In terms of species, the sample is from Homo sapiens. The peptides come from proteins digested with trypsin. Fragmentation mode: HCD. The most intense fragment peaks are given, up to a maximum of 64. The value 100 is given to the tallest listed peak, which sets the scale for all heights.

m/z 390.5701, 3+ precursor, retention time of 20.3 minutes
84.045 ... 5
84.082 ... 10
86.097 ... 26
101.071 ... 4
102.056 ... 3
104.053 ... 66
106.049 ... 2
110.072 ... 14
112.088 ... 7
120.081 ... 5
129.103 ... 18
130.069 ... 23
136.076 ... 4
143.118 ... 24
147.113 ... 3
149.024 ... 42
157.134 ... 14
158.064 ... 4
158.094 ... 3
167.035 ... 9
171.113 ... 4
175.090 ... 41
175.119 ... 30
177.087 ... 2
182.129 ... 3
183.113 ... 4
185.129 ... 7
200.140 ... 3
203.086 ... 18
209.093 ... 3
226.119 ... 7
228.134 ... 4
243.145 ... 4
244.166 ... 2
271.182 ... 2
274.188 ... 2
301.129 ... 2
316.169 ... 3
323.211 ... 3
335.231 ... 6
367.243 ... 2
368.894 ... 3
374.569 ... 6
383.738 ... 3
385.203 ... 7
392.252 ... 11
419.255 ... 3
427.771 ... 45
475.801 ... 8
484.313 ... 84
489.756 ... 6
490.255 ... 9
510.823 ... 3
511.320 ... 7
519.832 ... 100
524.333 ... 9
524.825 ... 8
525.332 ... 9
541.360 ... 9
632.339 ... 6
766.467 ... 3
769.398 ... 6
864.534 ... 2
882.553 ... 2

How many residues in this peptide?
Residue count: 10.

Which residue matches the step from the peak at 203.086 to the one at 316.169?
The observed gap, 113.083, agrees with the residue mass of leucine or isoleucine (L/I), 113.084.

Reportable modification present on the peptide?
Nope.

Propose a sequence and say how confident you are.
MALANKPLRR 0.99

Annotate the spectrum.
y1 at 175.119, y4 at 541.360, y4++ at 271.182, y5++ at 335.231, y6++ at 392.252, y7++ at 427.771, y8++ at 484.313, y8+++ at 323.211, y9++ at 519.832, b2 at 203.086, b3 at 316.169, y1-NH3 at 158.094, y4-NH3 at 524.333, y6-NH3 at 766.467, y6-NH3++ at 383.738, y7-NH3++ at 419.255, y8-NH3++ at 475.801, y9-NH3++ at 511.320, a2 at 175.090, internal-AL-CO at 157.134, internal-AL at 185.129, internal-NK at 243.145, immonium K-NH3 at 84.082, immonium L/I at 86.097, immonium M at 104.053, immonium R-NH3 at 112.088